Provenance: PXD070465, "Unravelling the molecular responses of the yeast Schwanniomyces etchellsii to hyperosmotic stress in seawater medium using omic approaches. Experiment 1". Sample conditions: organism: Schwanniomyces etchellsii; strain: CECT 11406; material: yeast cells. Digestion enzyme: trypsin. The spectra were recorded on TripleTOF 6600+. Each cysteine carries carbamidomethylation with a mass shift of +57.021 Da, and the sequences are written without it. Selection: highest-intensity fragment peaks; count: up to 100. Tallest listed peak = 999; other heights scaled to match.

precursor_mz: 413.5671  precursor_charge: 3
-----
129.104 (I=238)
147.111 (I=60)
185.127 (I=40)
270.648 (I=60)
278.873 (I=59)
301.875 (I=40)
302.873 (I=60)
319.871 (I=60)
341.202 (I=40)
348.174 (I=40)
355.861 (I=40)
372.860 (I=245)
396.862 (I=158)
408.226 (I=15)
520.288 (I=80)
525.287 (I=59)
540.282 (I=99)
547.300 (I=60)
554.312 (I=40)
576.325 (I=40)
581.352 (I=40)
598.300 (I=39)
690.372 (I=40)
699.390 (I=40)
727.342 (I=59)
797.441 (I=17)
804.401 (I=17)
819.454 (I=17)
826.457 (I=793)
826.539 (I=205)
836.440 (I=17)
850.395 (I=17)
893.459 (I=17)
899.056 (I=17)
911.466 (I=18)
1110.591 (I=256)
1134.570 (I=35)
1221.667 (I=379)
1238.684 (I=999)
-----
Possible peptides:
- KALEEKHQAGK, highly likely, 90%
Modifications: none; Molecular formula: C53H91N17O17; Error: +1.3 ppm; Share of listed intensity explained: 41%; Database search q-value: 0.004
Peak annotations: 147.11 -> y1, 540.28 -> y5, 270.65 -> y5++, 797.44 -> y7, 520.29 -> y9++, 1110.59 -> y10, 699.39 -> b6, 129.10 -> y1-H2O, 341.20 -> b6-H2O++, 1238.68 -> prec